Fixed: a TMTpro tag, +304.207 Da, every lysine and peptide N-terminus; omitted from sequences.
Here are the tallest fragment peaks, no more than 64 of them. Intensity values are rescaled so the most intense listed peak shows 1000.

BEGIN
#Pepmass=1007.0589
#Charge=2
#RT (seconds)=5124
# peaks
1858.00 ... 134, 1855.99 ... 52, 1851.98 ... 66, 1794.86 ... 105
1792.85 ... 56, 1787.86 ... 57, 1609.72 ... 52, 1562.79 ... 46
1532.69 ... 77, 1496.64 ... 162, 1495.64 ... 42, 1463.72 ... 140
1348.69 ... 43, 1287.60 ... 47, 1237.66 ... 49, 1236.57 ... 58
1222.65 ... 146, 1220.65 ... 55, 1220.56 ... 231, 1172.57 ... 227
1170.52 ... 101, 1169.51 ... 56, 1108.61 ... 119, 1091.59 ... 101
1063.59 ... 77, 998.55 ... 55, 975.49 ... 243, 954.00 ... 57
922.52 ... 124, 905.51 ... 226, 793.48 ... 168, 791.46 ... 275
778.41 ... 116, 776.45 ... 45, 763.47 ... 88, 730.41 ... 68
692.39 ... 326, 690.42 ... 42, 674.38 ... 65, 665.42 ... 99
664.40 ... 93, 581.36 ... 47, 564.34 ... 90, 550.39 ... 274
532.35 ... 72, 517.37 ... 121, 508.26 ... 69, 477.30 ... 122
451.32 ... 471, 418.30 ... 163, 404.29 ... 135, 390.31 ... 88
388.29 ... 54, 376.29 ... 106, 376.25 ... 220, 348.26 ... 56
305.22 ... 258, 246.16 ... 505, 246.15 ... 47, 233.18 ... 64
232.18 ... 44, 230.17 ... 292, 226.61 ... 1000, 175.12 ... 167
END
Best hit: ATSQVNWEQDVK, probability 0.99
Chemical formula: C76[13C]14H143N19[15N]4O28 | Theoretical neutral mass: 2012.0824 Da | Cleavages seen: 11 of 11 | Neutral mass: 2012.103 Da | Order not shown by the fragments: none
Fragment ions:
whole tag: 305.22
a_1: 348.26
b_1: 376.25
y_1: 451.32
b_2: 477.30
y_2: 550.39
b_3: 564.34
a_4: 664.40
y_3: 665.42
b_4-H2O: 674.38
b_4: 692.39
a_5: 763.47
y_4-NH3: 776.45
b_5: 791.46
y_4: 793.48
b_6: 905.51
y_5: 922.52
precursor-NH3²⁺: 998.55
a_7: 1063.59
b_7: 1091.59
y_6: 1108.61
y_7: 1222.65
b_9: 1348.69
b_10: 1463.72
b_11: 1562.79

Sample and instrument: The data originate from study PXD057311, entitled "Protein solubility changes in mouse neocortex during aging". Species sampled: Mus musculus. Sample details: run type: fraction series; material: neocortex; fraction: basic pH fraction 64. The peptides come from proteins digested with trypsin. Instrument: Orbitrap Exploris 480 (fragmentation by HCD).